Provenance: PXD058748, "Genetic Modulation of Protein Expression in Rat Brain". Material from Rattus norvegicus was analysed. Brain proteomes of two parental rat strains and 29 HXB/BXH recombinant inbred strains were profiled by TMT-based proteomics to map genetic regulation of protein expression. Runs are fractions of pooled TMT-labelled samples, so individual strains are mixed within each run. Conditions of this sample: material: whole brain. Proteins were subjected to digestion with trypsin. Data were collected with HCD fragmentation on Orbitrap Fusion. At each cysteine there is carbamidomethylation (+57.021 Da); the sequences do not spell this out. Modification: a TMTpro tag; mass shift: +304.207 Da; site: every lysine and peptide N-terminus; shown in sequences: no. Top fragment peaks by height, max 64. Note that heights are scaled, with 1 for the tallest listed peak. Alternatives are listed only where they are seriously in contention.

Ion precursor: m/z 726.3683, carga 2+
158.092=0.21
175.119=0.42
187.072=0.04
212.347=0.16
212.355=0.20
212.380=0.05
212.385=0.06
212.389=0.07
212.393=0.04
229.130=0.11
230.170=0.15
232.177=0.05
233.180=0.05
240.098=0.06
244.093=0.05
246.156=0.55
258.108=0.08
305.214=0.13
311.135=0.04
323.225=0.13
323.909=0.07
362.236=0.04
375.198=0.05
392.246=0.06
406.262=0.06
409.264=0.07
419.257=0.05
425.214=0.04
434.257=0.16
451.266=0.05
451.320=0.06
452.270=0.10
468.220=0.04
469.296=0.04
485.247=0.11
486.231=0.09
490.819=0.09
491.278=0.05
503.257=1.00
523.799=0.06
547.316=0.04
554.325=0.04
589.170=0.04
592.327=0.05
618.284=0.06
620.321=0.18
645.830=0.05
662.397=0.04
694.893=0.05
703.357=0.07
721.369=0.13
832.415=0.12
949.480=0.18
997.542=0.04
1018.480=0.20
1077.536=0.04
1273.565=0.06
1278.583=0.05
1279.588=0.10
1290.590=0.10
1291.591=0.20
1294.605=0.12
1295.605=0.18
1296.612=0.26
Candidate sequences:
1. EGETLDQEAR: 0.99
Calculated monoisotopic mass: 1450.7224 Da; Error: -0.3 ppm; Explained intensity: 57%; Residues whose order the peaks leave open: none
Assigned peaks: y1-17 at 158.092, y1 at 175.119, internal GE at 187.072, y2-17 at 229.130, internal QE-18 at 240.098, internal DQ at 244.093, y2 at 246.156, internal QE at 258.108, intact tag at 305.214, y3 at 375.198, a1 at 406.262, b1 at 434.257, y4-18 at 485.247, y4-17 at 486.231, b2 at 491.278, y4 at 503.257, a3 at 592.327, y5 at 618.284, b3 at 620.321, b4-18 at 703.357, b4 at 721.369, y7 at 832.415, b6 at 949.480, y9 at 1018.480, b7 at 1077.536